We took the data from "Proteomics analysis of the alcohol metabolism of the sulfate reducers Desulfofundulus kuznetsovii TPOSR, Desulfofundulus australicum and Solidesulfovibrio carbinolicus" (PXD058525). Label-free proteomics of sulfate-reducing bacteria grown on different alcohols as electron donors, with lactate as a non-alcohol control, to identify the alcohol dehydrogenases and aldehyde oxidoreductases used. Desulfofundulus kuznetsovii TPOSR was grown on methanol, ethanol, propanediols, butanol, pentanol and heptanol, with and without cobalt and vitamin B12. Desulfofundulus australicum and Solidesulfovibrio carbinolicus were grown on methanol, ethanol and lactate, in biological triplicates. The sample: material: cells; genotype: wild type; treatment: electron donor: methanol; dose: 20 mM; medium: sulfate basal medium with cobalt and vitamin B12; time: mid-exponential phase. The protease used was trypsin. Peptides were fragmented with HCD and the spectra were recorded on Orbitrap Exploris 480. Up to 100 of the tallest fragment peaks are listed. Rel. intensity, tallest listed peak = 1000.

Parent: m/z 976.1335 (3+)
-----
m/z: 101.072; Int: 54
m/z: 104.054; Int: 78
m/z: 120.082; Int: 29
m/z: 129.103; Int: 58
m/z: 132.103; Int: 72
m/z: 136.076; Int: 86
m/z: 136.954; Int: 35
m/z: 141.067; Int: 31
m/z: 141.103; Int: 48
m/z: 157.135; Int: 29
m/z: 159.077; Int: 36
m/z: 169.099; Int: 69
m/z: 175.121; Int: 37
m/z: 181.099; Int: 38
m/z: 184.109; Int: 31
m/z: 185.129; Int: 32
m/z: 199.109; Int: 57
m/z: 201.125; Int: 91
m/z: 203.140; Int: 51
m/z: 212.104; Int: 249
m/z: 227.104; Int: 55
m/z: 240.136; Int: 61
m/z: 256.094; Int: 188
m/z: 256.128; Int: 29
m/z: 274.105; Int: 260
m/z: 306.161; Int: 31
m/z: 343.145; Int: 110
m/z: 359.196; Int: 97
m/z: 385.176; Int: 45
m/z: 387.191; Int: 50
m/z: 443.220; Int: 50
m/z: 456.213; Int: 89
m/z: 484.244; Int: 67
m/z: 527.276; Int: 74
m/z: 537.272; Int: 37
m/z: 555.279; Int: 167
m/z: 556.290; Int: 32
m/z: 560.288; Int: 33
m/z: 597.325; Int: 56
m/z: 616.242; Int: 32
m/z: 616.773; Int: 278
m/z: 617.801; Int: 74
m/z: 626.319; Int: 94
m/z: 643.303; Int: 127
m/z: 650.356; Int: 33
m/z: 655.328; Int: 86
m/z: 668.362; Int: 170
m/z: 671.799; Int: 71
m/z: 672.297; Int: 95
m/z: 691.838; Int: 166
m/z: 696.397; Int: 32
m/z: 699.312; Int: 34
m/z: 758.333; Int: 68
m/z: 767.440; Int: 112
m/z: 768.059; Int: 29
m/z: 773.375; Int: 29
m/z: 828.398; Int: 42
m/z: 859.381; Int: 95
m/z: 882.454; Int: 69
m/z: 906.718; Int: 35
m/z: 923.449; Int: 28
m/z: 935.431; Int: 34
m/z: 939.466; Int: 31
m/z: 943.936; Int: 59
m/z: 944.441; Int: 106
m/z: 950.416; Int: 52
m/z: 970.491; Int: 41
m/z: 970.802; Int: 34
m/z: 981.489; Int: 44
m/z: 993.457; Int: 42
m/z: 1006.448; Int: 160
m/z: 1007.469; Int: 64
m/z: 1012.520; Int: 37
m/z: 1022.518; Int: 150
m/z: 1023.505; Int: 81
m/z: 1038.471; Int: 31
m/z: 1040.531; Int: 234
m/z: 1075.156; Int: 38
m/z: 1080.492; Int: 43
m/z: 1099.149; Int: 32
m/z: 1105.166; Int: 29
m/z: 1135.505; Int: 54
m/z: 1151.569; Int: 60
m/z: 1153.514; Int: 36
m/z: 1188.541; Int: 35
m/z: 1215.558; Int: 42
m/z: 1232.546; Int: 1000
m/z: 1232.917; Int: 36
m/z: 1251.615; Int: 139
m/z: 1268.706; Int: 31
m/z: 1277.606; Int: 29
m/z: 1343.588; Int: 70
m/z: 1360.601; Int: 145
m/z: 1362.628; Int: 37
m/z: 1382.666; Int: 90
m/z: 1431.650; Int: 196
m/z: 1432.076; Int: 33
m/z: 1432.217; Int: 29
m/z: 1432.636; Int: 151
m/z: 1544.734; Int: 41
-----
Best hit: APASEVIVDGTPNMLAQPEFTDAEHMR, 0.95
PTMs: none; Formula: C125H196N34O43S2; Calculated mass: 2925.3637 Da; Share of listed intensity explained: 72%; Bonds covered: 22 of 26; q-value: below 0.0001; Source protein: Heat-inducible transcription repressor HrcA (hrcA, A0A4P6HJ00); Observed mass: 2925.379 Da; Order not shown by the fragments: A1-P2, S4-E5, P12-N13, A23-E24
Fragment ions:
y(1)	175.121
y(2)	306.161
y(3)	443.220
y(5)	643.303
y(6)	758.333
y(7)	859.381
y(8)	1006.448
y(9)	1135.505
y(10)	1232.546
y(10)++	616.773
y(11)	1360.601
y(12)	1431.650
y(13)	1544.734
y(16)++	943.936
y(19)++	1080.492
b(2)	169.099
b(3)	240.136
b(5)	456.213
b(6)	555.279
b(7)	668.362
b(8)	767.440
b(9)	882.454
b(10)	939.466
b(11)	1040.531
b(13)	1251.615
b(14)	1382.666
y(11)-NH3	1343.588
y(11)-H2O++	671.799
y(11)-NH3++	672.297
y(16)-NH3++	935.431
b(6)-H2O	537.272
b(7)-H2O	650.356
b(11)-H2O	1022.518
a(2)	141.103
int. AS-H2O	141.067
int. LA-CO	157.135
int. AS	159.077
int. TP-H2O	181.099
int. PN-CO	184.109
int. LA	185.129
int. TP	199.109
int. PN	212.104
int. PE	227.104
int. DGT-H2O	256.094
int. DGT	274.105
int. PNM	343.145
int. PASE	385.176
int. ASEV	387.191
int. PASEV	484.244
int. PASEVI	597.325
int. PNMLAQ	655.328
Q immonium	101.072
M immonium	104.054
F immonium	120.082
y(16)++ isotope	944.441